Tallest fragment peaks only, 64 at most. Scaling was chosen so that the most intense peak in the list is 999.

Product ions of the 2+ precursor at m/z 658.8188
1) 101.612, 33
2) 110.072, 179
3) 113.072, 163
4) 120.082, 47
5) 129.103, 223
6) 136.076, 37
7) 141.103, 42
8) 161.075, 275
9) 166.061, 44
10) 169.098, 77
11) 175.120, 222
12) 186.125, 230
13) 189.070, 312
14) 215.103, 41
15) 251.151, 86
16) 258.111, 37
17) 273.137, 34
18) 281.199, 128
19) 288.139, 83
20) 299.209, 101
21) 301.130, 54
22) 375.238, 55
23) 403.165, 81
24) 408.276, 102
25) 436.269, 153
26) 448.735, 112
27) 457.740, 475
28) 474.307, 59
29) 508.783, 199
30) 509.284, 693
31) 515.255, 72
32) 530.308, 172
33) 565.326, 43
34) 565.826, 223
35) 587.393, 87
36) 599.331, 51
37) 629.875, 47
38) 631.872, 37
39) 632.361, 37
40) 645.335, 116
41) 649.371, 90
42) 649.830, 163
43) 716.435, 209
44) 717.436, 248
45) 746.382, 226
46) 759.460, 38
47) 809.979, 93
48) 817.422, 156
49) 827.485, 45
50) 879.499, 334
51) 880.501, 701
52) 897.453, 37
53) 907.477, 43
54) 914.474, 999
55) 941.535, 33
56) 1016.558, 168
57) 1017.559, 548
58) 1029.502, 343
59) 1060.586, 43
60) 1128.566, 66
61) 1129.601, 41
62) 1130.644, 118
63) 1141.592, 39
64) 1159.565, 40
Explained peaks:
y1 175.120
y5 530.308
y6 645.335
y7 746.382
y8 817.422
y9 914.474
y9++ 457.740
y10 1029.502
y10++ 515.255
y11 1128.566
b2 189.070
b3 288.139
b4 403.165
y9-NH3 897.453
y9-H2O++ 448.735
a2 161.075
Top hit: GMVDPATDGQGLR [99%]
Elemental formula: C53H89N17O20S
Theoretical neutral mass: 1315.6190 Da
Error: +3.0 ppm
Share of listed intensity explained: 37%
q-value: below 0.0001
Protein: DUF748 domain-containing protein (DVU_0961, Q72DG8)
Precursor neutral mass: 1315.623 Da
Likely also present: GKIHYEIVSIR, 2+, precursor 657.88. Ions: b2 186.125, b3 299.209, y3 375.238, b4 436.269, y4 474.307, y5 587.393, b5 599.331, y6 716.435, y7 879.499, y8 1016.558

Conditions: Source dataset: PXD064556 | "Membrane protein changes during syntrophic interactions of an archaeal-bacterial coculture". Species in the dataset: Nitratidesulfovibrio vulgaris str. Hildenborough and Methanococcus maripaludis S2. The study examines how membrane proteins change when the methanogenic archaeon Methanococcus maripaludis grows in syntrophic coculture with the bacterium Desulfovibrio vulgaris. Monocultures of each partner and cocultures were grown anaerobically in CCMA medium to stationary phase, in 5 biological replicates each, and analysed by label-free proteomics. Conditions of this sample: material: whole cells; medium: CCMA medium, anaerobic, 37 °C; time: stationary phase. Protease for the digest: trypsin. Fragmentation was carried out by HCD, with Orbitrap Exploris 480 as the instrument.